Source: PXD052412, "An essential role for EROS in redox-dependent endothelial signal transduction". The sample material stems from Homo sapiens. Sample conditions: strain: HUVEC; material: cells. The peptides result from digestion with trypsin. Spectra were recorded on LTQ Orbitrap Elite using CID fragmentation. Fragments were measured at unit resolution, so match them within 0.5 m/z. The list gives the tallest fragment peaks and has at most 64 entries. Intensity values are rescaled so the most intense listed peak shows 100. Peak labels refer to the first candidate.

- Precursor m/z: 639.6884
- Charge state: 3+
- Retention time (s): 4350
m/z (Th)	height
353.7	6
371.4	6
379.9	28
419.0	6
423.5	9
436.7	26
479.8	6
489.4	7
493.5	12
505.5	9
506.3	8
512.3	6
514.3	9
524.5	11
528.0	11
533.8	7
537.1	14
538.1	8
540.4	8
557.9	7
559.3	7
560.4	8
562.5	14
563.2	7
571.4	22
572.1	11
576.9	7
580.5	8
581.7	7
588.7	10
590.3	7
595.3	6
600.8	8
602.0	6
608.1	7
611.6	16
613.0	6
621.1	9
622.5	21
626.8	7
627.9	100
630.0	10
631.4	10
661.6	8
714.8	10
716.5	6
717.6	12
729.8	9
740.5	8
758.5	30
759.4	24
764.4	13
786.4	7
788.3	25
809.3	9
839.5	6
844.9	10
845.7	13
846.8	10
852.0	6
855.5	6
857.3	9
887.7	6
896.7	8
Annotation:
588.7	y5+
844.9	y7+
537.1	y9++
371.4	b3+
714.8	b6+
845.7	b7+
Rank 1: VDREITMVEQQISKLK [fairly high]
Modifications: none
Formula: C82H145N23O27S
Monoisotopic mass: 1916.0401 Da
Precursor mass error: +1.7 ppm
Intensity explained: 8%
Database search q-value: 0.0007
Taxon: Homo sapiens
Observed mass: 1916.043 Da